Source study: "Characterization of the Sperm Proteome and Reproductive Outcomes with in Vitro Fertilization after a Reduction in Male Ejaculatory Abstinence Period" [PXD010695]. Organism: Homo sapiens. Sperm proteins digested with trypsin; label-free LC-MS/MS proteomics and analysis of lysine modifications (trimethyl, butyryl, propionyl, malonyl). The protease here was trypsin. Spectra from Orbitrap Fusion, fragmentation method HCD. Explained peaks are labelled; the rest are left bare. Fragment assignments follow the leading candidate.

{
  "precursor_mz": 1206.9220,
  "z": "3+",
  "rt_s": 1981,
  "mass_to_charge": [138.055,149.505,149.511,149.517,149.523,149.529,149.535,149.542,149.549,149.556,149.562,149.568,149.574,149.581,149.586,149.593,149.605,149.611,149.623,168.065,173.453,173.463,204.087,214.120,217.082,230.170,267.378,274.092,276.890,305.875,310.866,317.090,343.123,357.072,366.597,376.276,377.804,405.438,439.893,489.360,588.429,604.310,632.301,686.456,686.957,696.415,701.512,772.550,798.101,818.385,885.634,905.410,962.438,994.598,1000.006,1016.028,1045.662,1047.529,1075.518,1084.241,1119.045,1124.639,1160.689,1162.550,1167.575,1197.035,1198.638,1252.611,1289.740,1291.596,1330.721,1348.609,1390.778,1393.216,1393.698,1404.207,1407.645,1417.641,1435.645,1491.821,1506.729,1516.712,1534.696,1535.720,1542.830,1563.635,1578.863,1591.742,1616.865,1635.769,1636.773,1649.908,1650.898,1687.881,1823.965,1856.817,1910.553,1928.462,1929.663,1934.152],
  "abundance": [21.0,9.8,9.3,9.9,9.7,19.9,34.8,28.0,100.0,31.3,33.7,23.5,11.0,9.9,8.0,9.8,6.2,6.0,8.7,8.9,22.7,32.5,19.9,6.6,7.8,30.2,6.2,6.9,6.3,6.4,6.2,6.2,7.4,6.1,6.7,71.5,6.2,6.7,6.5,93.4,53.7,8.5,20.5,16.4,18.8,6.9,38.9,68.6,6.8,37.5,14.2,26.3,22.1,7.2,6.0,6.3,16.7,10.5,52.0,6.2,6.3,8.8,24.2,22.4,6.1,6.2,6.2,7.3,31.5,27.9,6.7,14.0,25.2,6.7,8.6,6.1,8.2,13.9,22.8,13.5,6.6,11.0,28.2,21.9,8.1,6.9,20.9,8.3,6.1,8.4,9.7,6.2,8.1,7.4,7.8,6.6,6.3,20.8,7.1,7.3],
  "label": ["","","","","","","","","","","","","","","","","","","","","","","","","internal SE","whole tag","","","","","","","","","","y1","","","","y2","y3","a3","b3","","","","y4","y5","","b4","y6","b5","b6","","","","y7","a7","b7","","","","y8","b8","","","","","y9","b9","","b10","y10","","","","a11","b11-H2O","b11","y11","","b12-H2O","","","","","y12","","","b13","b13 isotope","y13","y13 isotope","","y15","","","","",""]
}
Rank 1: [TMT6plex]-C[Carbamidomethyl]NQWSGLSEGSVTC[Carbamidomethyl]SSASTTEDC[Carbamidomethyl]IALVLK[TMT6plex] [0.99]
Modified residues: a TMT 6/10/11-plex tag on the N-terminus, carbamidomethylation on C1, carbamidomethylation on C14, carbamidomethylation on C23 and a TMT 6/10/11-plex tag on K29; Calculated monoisotopic mass: 3617.7417 Da; Error: +0.7 ppm; Share of listed intensity explained: 50%; Bonds covered: 24 of 28; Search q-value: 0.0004; Precursor neutral mass: 3617.744 Da; Residues whose order the peaks leave open: C1-Q3, V12-T13